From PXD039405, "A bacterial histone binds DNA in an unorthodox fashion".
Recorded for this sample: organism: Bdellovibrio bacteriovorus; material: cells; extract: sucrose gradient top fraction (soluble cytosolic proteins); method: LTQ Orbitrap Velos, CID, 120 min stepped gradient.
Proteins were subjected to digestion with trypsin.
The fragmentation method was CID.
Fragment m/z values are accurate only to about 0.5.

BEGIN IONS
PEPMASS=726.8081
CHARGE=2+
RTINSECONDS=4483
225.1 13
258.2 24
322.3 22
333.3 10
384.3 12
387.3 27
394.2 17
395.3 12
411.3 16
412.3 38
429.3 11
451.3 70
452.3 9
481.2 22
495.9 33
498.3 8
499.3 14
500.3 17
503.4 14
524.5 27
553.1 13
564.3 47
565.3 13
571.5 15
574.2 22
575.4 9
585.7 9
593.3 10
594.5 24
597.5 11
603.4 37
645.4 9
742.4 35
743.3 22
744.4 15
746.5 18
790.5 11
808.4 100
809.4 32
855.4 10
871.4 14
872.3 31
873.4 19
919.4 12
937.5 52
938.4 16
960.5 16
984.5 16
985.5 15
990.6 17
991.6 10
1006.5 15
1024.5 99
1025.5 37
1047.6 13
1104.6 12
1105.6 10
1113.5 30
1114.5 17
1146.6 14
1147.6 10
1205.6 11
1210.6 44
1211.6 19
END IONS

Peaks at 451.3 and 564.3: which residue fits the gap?
The spacing comes out at 113.0. That corresponds to leucine or isoleucine (L/I), residue mass 113.1.

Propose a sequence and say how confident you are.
{"QNWSEDEIEM(ox)R": "secure, 99%"}

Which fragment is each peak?
y2 +M(ox)R = 322.3; y3 +E = 451.3; y4 +I = 564.3; y6 +DE = 808.4; y7 +E = 937.5; y8 +S = 1024.5; y9 +W = 1210.6; b3 +QNW = 429.3; b5 +SE = 645.4; y8-H2O = 1006.5; b2-H2O = 225.1; b3-H2O = 411.3; b3-NH3 = 412.3; b4-H2O = 498.3; b4-NH3 = 499.3; b6-H2O = 742.4; b7-H2O = 871.4; b7-NH3 = 872.3; b8-H2O = 984.5; b9-H2O = 1113.5; y3 iso1 = 452.3; y4 iso1 = 565.3; y6 iso1 = 809.4; b7-NH3 iso1 = 873.4; y7 iso1 = 938.4; y8 iso1 = 1025.5; y9 iso1 = 1211.6

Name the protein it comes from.
Dephospho-CoA kinase (coaE, Q6MIK8, Bdellovibrio bacteriovorus), residues 146 to 156.

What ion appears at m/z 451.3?
The peak at m/z 451.3 belongs to y3, i.e. the last 3 residues (EMR), charge 1+.

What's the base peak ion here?
m/z 808.4, ion y6, the last 6 residues (DEIEMR), charge 1+.